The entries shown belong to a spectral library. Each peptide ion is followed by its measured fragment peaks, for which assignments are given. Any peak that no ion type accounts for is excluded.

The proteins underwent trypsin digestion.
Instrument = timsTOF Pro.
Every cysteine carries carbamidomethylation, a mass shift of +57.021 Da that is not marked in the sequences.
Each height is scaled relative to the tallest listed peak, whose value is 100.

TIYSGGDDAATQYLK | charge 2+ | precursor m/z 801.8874
215.141;7 = b2
360.195;8 = b3-H2O
423.259;12 = y3
465.232;31 = b4
504.240;11 = b5-H2O
533.305;8 = y4-H2O
551.317;24 = y4
561.258;7 = b6-H2O
579.276;12 = b6
635.336;7 = y5-NH3
652.363;25 = y5
694.818;75 = y13(2+)
791.315;9 = b8-H2O
792.877;11 = precursor-H2O(2+)
794.440;23 = y7
880.360;15 = b9
909.462;11 = y8
951.404;11 = b10
1024.503;7 = y9
1081.511;60 = y10
1138.535;67 = y11
1225.556;100 = y12
1370.601;34 = y13-H2O
1388.626;89 = y13
1602.757;64 = precursor
Match confidence: almost certain

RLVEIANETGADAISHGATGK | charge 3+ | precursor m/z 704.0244
270.192;4 = b2
305.179;4 = y3
329.173;5 = y7(2+)
421.232;3 = y9(2+)
433.241;7 = y5
463.258;4 = b8(2+)
498.305;7 = b4
505.266;4 = b9-NH3(2+)
513.780;5 = b9(2+)
611.384;20 = b5
657.326;26 = y7
662.326;4 = b13-NH3(2+)
682.421;24 = b6
762.383;6 = b15-NH3(2+)
770.402;11 = y8
796.458;24 = b7
841.438;12 = y9
897.514;4 = a8
908.477;8 = b8-NH3
925.500;20 = b8
956.471;21 = y10
1026.539;11 = b9
1084.534;20 = y12
1185.586;8 = y13
1269.638;4 = b12
1805.876;8 = b18
2110.078;100 = precursor
Match confidence: almost certain